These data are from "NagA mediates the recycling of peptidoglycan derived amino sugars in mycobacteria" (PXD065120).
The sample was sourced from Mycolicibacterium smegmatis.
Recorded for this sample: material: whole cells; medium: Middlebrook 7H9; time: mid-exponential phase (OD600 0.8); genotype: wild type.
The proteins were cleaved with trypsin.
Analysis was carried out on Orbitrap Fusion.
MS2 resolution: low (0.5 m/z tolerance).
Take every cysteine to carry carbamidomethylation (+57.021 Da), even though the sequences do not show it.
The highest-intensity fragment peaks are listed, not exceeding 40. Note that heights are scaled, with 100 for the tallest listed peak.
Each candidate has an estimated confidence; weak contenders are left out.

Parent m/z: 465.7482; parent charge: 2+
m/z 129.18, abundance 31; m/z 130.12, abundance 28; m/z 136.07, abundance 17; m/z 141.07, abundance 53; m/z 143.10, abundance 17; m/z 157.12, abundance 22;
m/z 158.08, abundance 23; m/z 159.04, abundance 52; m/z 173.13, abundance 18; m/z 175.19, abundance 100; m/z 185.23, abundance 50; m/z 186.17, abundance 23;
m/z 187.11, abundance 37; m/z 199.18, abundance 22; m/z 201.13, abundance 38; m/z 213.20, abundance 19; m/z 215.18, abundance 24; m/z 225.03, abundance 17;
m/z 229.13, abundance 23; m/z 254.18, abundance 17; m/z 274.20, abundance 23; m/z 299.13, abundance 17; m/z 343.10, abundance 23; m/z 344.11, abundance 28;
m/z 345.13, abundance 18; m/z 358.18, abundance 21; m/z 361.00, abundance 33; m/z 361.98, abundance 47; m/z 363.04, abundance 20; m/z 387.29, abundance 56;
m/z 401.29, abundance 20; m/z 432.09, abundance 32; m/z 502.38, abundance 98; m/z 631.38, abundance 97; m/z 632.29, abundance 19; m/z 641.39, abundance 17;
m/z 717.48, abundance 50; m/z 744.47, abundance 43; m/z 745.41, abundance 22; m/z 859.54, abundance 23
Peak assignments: y1 = 175.19; y4 = 502.38; y5 = 631.38; y3 = 387.29; a2 = 159.04; y6 = 744.47; b2 = 187.11; y2 = 274.20; y1-NH3 = 158.08; y7 = 859.54; y6 13C = 745.41; y1-H2O = 157.12; a4 = 401.29; y5 13C = 632.29
Proposed peptide: ADLEDLVR
P(correct): 0.99
Other contenders: nothing close
Modified residues: none; Molecular formula: C39H67N11O15; Calculated monoisotopic mass: 929.4818 Da; Matched intensity: 47%; Backbone bonds with an ion: 7 of 7; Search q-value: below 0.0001; Measured neutral mass: 929.482 Da; Residues the ladder does not order: none